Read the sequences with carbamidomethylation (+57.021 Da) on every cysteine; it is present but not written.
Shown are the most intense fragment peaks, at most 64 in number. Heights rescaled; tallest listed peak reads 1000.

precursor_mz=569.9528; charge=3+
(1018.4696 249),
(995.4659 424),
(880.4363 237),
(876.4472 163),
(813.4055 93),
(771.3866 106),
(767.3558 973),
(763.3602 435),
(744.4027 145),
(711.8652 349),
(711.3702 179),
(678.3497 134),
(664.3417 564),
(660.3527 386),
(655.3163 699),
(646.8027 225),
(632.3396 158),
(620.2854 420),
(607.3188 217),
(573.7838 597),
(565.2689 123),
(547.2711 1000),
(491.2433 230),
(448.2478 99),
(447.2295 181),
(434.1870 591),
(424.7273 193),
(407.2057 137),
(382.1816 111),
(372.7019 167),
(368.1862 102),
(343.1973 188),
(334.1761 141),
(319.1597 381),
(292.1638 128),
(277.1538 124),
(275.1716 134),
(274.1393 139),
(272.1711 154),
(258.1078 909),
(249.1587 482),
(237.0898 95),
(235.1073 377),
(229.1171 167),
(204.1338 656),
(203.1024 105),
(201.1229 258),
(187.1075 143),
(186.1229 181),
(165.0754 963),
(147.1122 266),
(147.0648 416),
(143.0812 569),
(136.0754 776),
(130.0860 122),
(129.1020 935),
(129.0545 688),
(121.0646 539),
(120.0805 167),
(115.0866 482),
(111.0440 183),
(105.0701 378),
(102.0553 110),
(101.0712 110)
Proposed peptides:
* Q(deam)RLYKDDQLLDDGK: medium, 70%
* QRLYKDDQLLDDGK as its M+1 isotope: very low, 20%
The extra dalton could be deamidation or an isotope peak.
Protein match: Elongin-B (ELOB, Q15370) | Protein positions: 42-55
Fragment ions (top candidate): y5 (547.2711), y1-18 (129.1020), Imm-Y (136.0754), y11^2+ (655.3163), y2 (204.1338), y10^2+ (573.7838), y4 (434.1870), y6 (660.3527), y3 (319.1597), y1 (147.1122), y9 (1018.4696), y11-17^2+ (646.8027), y2-18 (186.1229), y2-17 (187.1075), y5^2+ (274.1393), y10-17^2+ (565.2689), y1-17 (130.0860), Imm-Q (101.0712), a1 (102.0553), y7-17 (771.3866)

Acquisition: Sample: Homo sapiens. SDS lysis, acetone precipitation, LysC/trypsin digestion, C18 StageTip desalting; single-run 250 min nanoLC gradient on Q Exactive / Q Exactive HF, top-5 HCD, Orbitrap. Recorded for this sample: material: primary fallopian tube epithelial cells. Fragmentation mode: HCD.